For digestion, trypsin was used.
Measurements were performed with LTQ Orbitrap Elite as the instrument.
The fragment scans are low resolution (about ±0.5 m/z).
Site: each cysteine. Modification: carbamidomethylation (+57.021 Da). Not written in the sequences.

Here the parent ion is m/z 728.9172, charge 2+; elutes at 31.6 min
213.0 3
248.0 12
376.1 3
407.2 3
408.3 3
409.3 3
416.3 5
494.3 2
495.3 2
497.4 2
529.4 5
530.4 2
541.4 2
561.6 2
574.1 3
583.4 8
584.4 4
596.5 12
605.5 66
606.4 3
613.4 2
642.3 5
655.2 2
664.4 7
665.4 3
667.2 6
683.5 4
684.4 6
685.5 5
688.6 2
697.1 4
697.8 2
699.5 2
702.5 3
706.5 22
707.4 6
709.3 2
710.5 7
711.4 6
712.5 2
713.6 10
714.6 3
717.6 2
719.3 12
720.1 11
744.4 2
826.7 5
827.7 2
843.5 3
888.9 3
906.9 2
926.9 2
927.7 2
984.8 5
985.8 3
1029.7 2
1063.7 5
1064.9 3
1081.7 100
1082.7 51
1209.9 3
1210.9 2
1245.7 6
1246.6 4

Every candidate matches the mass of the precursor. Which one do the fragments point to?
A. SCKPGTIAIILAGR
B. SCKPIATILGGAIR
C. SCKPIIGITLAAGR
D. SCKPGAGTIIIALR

A = SCKPGTIAIILAGR.

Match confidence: 0.99
Peak labels: 1081.7 = y11+ | 605.5 = y12++ | 1082.7 = y11+ iso1 | 248.0 = b2+ | 596.5 = y12-H2O++ | 713.6 = y7+ | 826.7 = y8+ | 642.3 = y6+ | 984.8 = y10+ | 1063.7 = y11-H2O+ | 416.3 = y4+ | 529.4 = y5+ | 376.1 = b3+ | 714.6 = y7+ iso1 | 985.8 = y10+ iso1 | 1209.9 = y12+ | 1064.9 = y11-H2O+ iso1 | 1210.9 = y12+ iso1 | 827.7 = y8+ iso1 | 541.4 = y11++ | 927.7 = y9+ | 744.4 = b7+